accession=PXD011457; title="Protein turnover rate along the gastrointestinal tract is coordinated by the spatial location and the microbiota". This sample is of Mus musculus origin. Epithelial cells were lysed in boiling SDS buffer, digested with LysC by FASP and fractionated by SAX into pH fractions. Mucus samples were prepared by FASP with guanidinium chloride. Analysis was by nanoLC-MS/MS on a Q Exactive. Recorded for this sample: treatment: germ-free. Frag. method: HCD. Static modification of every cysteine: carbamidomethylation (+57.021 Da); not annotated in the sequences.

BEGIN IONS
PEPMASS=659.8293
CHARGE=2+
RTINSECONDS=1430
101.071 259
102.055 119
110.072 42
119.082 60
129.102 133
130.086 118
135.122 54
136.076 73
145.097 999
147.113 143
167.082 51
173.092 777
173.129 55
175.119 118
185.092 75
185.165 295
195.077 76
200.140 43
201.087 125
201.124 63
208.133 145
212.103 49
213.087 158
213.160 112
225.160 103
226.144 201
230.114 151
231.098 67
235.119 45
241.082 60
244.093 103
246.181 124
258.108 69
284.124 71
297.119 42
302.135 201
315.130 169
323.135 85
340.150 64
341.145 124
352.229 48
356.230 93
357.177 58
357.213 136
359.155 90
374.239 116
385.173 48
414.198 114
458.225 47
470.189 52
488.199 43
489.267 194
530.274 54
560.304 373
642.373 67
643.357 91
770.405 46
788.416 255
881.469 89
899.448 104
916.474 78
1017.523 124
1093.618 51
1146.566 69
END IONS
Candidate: TAETQEVADQVK, probability 99%
Modified residues: none
Precursor mass error: +2.1 ppm
Matched intensity: 72%
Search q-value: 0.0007
Taxon: Mus musculus
Measured neutral mass: 1317.644 Da
Termini: one end was not made by the enzyme
Order not shown by the fragments: T1-A2, E6-V7
Fragment annotation: Q immonium at 101.071; E immonium at 102.055; y1-H2O+ at 129.102; y1-NH3+ at 130.086; a2+ at 145.097; y1+ at 147.113; b2+ at 173.092; AE internal at 201.087; TQ-H2O internal at 212.103; ET-H2O internal at 213.087; TQ internal at 230.114; ET internal at 231.098; DQ internal at 244.093; y2+ at 246.181; QE internal at 258.108; b3-H2O+ at 284.124; b3+ at 302.135; ADQ internal at 315.130; ETQ-H2O internal at 341.145; y3-H2O+ at 356.230; QEV internal at 357.177; y3-NH3+ at 357.213; ETQ internal at 359.155; y3+ at 374.239; b4-H2O+ at 385.173; VADQ internal at 414.198; TQEV internal at 458.225; ETQE internal at 488.199; y4+ at 489.267; y5+ at 560.304; y7-H2O+ at 770.405; y7+ at 788.416; y8-NH3+ at 899.448; y8+ at 916.474; y9+ at 1017.523; y10+ at 1146.566